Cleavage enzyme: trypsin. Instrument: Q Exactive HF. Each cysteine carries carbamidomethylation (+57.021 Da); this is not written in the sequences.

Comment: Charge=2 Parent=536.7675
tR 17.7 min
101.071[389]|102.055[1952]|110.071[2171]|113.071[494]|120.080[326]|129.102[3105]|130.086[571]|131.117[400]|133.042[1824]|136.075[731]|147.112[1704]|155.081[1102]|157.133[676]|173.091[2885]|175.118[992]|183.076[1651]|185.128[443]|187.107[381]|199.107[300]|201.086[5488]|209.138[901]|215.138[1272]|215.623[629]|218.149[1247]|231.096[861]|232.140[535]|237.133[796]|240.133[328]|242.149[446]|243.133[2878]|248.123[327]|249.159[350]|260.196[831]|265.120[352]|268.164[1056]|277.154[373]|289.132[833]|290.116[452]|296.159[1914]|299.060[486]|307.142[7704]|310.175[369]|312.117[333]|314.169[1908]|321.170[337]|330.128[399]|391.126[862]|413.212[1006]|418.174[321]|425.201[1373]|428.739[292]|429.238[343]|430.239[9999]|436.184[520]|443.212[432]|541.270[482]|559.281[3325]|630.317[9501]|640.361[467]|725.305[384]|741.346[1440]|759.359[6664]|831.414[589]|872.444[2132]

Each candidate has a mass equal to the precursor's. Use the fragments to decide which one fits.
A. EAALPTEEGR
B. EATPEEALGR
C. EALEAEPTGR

C, which is EALEAEPTGR. Counting the matched b and y ions gives 4 for A, 4 for B and 10 for C.

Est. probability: 0.99
Assignments:
102.055,a1
157.133,int(AL-CO)
173.091,a2
175.118,y1
183.076,b2-H2O
185.128,int(AL)
199.107,int(PT)
201.086,b2
215.138,int(LE-CO)
232.140,y2
243.133,int(LE)
296.159,b3-H2O
312.117,int(EAE-H2O)
314.169,b3
330.128,int(EAE)
413.212,y4-NH3
425.201,b4-H2O
430.239,y4
443.212,b4
541.270,y5-H2O
559.281,y5
630.317,y6
741.346,y7-H2O
759.359,y7
872.444,y8